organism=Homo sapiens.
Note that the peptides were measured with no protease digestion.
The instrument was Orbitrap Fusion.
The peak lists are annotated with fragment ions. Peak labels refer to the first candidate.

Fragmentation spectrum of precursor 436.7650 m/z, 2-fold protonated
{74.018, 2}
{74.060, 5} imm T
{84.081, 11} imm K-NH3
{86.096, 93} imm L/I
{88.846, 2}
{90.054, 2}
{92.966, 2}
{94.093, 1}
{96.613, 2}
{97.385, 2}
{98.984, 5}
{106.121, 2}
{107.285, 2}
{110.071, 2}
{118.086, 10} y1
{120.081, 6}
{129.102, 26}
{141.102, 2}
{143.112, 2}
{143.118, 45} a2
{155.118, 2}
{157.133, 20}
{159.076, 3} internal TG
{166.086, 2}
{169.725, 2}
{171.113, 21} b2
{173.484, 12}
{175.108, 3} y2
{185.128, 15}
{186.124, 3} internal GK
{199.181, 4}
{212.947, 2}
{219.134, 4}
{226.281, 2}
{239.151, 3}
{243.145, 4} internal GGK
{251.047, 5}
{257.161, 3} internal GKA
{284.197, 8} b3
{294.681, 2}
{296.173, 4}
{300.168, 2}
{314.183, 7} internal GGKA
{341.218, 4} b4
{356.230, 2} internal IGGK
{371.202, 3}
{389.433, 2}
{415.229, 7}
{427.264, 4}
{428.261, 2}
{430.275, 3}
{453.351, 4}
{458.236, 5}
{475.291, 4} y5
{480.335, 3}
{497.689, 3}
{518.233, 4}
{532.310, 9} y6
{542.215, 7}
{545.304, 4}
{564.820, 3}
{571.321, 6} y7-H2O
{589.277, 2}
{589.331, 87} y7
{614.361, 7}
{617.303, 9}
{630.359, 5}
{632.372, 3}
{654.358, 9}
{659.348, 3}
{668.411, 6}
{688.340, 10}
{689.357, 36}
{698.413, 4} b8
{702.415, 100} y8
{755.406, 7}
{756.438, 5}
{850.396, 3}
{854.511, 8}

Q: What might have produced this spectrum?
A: {"GIIGGKATGV": "99%"}

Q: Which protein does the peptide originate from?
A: Multiple PDZ domain protein (MPDZ, O75970), residues 270 to 279.

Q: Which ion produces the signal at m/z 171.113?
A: m/z: 171.113 | Ion: b2 | Description: the first 2 residues (GI), charge 1+

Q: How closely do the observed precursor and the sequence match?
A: The theoretical value, m/z 436.7636, yields a relative error of +3.1 ppm.